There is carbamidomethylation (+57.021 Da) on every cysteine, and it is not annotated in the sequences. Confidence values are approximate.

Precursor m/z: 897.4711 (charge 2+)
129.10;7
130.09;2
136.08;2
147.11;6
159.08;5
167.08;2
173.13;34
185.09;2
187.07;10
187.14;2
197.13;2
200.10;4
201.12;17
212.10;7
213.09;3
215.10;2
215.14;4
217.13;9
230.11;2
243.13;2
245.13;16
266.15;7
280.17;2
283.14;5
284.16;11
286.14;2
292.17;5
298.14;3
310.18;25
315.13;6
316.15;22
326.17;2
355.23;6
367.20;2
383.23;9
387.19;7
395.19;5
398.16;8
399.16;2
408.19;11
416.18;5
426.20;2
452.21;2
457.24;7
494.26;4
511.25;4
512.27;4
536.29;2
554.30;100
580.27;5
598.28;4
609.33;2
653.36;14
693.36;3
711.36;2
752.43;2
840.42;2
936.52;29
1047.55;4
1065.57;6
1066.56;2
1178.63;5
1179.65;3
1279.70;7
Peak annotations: 129.10 (y1-H2O), 130.09 (y1-NH3), 136.08 (imm(Y)), 147.11 (y1), 159.08 (internal-DA-CO), 167.08 (internal-PS-H2O), 173.13 (a2), 185.09 (internal-PS), 187.07 (internal-DA), 187.14 (internal-TL-CO), 197.13 (internal-VP), 200.10 (internal-AQ), 201.12 (b2), 212.10 (internal-QT-H2O), 215.10 (internal-VD), 215.14 (internal-TL), 217.13 (internal-PF-CO), 230.11 (internal-QT), 243.13 (internal-LE), 245.13 (internal-PF), 266.15 (internal-PSV-H2O), 284.16 (internal-PSV), 286.14 (internal-VDA), 292.17 (y2-H2O), 298.14 (b3-H2O), 310.18 (y2), 315.13 (internal-DAQ), 316.15 (b3), 387.19 (b4), 408.19 (internal-PFY), 416.18 (internal-DAQT), 457.24 (y3), 536.29 (y4-H2O), 554.30 (y4), 598.28 (b6-H2O), 653.36 (y5), 711.36 (b7-H2O), 752.43 (y6), 840.42 (b8-H2O), 936.52 (y8), 1047.55 (y9-H2O), 1065.57 (y9), 1178.63 (y10), 1279.70 (y11)
Call: TVDAQTLEPSVVPFYK
Confidence: 99%
Modifications: none | Elemental formula: C83H128N18O26 | Monoisotopic mass: 1792.9247 Da | Neutral mass: 1792.928 Da

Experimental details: The origin of the sample is Hyphomicrobium sp. MC8b. Conditions of this sample: strain: MC8b; material: cells; medium: mineral minimal medium; time: exponential phase; genome: PRJEB40967. The sample was digested using trypsin. The mass spectrometer used for acquisition was Q Exactive HF.